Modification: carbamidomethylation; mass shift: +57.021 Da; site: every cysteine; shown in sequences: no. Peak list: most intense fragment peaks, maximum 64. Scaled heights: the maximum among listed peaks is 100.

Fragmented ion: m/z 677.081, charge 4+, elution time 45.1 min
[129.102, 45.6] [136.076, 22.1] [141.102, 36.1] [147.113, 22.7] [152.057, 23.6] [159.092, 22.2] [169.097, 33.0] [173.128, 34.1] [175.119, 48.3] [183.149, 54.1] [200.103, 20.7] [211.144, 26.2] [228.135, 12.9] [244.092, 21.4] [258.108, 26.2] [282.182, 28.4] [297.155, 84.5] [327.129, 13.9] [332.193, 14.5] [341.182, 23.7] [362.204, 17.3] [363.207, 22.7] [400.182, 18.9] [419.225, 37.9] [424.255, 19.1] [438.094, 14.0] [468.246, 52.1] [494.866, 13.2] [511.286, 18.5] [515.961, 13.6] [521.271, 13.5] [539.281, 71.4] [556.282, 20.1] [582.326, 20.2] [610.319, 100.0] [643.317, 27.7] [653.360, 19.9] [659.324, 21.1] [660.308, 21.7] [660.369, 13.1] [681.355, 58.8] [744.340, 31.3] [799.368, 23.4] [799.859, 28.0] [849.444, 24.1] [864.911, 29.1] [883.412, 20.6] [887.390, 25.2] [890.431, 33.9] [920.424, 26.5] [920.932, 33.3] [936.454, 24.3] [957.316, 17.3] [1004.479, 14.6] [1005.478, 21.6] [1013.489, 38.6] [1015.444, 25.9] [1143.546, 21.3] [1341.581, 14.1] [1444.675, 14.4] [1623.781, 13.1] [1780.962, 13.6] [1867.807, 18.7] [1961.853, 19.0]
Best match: PLAGEAAAPAQLQNTEKQEDSHSGQK (prob. 99%)
Calculated mass: 2704.3052 Da | Backbone bonds with an ion: 17 of 25 | Source protein: Xin actin-binding repeat-containing protein 1 (XIRP1, Q702N8) | Residues: 1003-1028 | Organism: Homo sapiens | Measured neutral mass: 2704.295 Da | Order not fixed by the main ion series: P1-L2, G4-E5, P9-A10, L12-Q13, N14-E16, E19-D20, G24-Q25
Ions assigned:
ion	m/z
y1	147.113
y3	332.193
y4	419.225
y5	556.282
y6	643.317
y8	887.390
y9	1015.444
y10	1143.546
y13++	744.340
y15++	864.911
b2	211.144
b3	282.182
b5	468.246
b6	539.281
b7	610.319
b8	681.355
b10	849.444
y1-H2O	129.102
y14-H2O++	799.368
y14-NH3++	799.859
y16-NH3++	920.424
y18-NH3++	1004.479
b6-H2O	521.271
a2	183.149
a6	511.286
a7	582.326
a8	653.360
internal AP-CO	141.102
internal AP	169.097
internal AQ	200.103
internal QE	258.108
internal PAQ	297.155
y16-NH3++ iso1	920.932

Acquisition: The sample under study is from Homo sapiens. Sample conditions: clinical group: histologically normal; time: fetal; material: heart; extract: basic reversed-phase peptide fractionation; method: basic reversed-phase fractionation, LTQ Orbitrap Elite; fraction: 19. Dissociation method: HCD.